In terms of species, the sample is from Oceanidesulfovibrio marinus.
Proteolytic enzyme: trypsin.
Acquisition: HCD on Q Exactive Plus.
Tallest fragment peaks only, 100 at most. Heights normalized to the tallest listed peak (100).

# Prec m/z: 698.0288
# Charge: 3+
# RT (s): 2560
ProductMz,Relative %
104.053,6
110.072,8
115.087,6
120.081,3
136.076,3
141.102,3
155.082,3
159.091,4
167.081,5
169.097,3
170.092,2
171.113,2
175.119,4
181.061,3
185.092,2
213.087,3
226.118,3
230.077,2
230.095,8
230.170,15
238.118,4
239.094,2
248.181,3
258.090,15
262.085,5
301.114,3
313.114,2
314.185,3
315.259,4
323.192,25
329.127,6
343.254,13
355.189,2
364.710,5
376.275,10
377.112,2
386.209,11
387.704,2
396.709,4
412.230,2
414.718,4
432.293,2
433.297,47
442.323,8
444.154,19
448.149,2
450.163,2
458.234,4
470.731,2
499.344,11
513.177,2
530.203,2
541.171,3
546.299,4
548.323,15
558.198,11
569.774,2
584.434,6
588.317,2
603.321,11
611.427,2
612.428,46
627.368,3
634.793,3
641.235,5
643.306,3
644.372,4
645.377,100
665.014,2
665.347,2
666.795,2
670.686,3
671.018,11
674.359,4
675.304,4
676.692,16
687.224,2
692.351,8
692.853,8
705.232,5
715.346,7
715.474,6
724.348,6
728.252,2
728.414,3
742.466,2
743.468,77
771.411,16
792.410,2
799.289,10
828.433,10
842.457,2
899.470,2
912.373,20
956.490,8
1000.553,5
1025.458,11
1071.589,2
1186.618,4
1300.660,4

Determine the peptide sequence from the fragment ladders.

Precursor at m/z 698.0288 and 3+, hence neutral mass 2091.065 Da.

Reading from the C-terminal end, the y series starts at water plus a proton (19.018):
y1 376.275: +357.257 = K(+229.16)
y2 433.297: +57.022 = G
y3 548.323: +115.026 = D
y4 645.377: +97.054 = P
y5 792.410: +147.033 = M(+15.99)
Intact peptide (MH+) less the final y ion: 1299.66 = an unread stretch

b-ion ladder, read starting at the N-terminus, from a single proton (1.007):
b1 343.254: +342.247 = L/I with the terminal +229.16
b2 442.323: +99.069 = V
b3 499.344: +57.021 = G
b4 612.428: +113.084 = L/I
b5 743.468: +131.040 = M
b7 1000.553: +257.085 = a gap that may be C(+57.02) + P, or E + Q (this step gives no order)
b8 1071.589: +71.036 = A
b9 1186.618: +115.029 = D
b10 1300.660: +114.042 = N

Putting the steps together: (+229.16)-LVGLM<257.085>ADNM(+15.99)PDGK(+229.16). This is not a full sequence. L = Leu or Ile.

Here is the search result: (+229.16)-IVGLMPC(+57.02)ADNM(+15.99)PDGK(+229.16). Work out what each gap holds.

Gap 257.085 -> PC(+57.02) (257.083)
Peptide mass: 2091.057 Da (calculated).

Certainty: 0.99
Labelled peaks: {"M immonium": 104.053, "int(GL)": 171.113, "int(PD-CO)": 185.092, "int(PD)": 213.087, "int(DN)": 230.077, "int(PC(+57.02)-CO)": 230.095, "cleaved tag": 230.170, "int(PC(+57.02))": 258.090, "int(NM(+15.99))": 262.085, "int(ADN)": 301.114, "y4-H2O 2+": 314.185, "a1": 315.259, "y4 2+": 323.192, "int(PC(+57.02)A)": 329.127, "b1": 343.254, "y5-CH4SO 2+": 364.710, "y1": 376.275, "int(DNM(+15.99))": 377.112, "y5-H2O 2+": 387.704, "y5 2+": 396.709, "y2": 433.297, "b2": 442.323, "int(PC(+57.02)AD)": 444.154, "int(ADNM(+15.99))": 448.149, "b3": 499.344, "y3": 548.323, "int(PC(+57.02)ADN)": 558.198, "a4": 584.434, "b4": 612.428, "y4-H2O": 627.368, "y10-CH4SO 2+": 643.306, "y4": 645.377, "y10-NH3 2+": 666.795, "y10 2+": 675.304, "parent-CH4SO 3+": 676.692, "parent-NH3 3+": 692.351, "int(PC(+57.02)ADNM(+15.99))": 705.232, "a5": 715.474, "y5-CH4SO": 728.414, "b5": 743.468, "y5": 792.410, "y6-CH4SO": 842.457, "b7": 1000.553, "b8": 1071.589, "b9": 1186.618, "b10": 1300.660}